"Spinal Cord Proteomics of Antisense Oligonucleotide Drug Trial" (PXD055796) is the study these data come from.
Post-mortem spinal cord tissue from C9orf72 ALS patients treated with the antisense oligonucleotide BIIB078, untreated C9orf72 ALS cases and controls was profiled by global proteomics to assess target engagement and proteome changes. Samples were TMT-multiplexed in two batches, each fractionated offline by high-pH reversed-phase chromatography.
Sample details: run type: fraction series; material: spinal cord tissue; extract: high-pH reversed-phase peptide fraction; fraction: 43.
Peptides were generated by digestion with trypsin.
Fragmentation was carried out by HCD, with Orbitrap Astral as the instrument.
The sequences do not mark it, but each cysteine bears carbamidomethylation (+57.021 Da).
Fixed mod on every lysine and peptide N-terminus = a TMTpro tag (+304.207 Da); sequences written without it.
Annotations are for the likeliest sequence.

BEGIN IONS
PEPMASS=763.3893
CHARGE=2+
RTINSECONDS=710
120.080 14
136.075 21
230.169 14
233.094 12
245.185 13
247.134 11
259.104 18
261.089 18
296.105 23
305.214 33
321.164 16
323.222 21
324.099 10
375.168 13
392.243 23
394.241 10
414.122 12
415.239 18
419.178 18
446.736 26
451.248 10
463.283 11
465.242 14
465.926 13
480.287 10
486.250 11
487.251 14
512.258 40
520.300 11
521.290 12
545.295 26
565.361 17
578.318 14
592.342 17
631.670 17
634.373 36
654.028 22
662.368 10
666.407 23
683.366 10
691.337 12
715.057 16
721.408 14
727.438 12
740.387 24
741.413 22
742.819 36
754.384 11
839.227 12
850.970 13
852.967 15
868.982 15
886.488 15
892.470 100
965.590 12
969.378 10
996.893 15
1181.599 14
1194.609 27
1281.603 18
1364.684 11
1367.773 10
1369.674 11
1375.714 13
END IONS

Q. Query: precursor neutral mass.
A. The value is 1524.764 Da, the product of (m/z − 1.00728) and 2.

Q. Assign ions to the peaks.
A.
mz,ion
245.185,y2
392.243,b1
521.290,b2
634.373,b3
721.408,b4
892.470,b6
1281.603,b9
754.384,precursor-H2O++
305.214,whole tag

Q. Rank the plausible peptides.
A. SELSGNMEELI (prob. 99%)

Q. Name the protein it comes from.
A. Annexin A7 (ANXA7, P20073), residues 241 to 251.

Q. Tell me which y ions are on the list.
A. y2.

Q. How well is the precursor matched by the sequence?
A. Theoretical m/z 763.3906; mass error -1.7 ppm.

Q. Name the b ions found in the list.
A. b1, b2, b3, b4, b6 and b9.